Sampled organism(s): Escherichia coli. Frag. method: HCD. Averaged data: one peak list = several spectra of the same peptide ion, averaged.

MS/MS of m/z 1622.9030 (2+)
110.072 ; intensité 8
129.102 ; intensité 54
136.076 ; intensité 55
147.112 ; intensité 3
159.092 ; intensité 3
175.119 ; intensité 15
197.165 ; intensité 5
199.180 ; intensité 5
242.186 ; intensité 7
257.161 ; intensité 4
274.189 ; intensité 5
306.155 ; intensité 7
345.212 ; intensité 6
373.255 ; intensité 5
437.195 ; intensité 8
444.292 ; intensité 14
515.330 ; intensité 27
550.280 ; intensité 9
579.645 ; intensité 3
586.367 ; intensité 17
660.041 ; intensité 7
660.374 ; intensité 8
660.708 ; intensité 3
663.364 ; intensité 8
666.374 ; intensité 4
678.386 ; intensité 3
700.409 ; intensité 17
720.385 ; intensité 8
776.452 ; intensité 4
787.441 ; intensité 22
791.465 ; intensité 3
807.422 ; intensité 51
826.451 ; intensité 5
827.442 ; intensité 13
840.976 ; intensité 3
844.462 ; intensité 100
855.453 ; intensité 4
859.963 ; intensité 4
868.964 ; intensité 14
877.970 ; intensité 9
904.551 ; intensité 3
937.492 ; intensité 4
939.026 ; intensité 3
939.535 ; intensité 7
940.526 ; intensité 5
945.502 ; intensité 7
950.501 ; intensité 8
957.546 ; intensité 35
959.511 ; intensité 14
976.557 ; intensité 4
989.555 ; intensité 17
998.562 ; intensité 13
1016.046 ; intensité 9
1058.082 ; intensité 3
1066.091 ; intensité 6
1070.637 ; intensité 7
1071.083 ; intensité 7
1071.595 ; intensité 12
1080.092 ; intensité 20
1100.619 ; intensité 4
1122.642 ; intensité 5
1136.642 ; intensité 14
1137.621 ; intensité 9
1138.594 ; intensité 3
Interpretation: KIPAHM(+15.99)IIIASHRPDITTYLLGSNAAAVVR (60%); KIPAHMIIIASH(+15.99)RPDITTYLLGSNAAAVVR (25%)
Organism: Escherichia coli
Marked peaks, assuming the first:
175.12: y1+
274.19: y2+
373.26: y3+
444.29: y4+
515.33: y5+
586.37: y6+
700.41: y7+
787.44: y8+
844.46: y9+
957.55: y10+
1070.64: y11+
1071.08: y20++
242.19: b2+
257.16: y2-NH3+
826.45: y9-H2O+
827.44: y9-NH3+
939.54: y10-H2O+
940.53: y10-NH3+
306.16: int PAH
110.07: H immonium
136.08: Y immonium
1071.60: y20++ 13C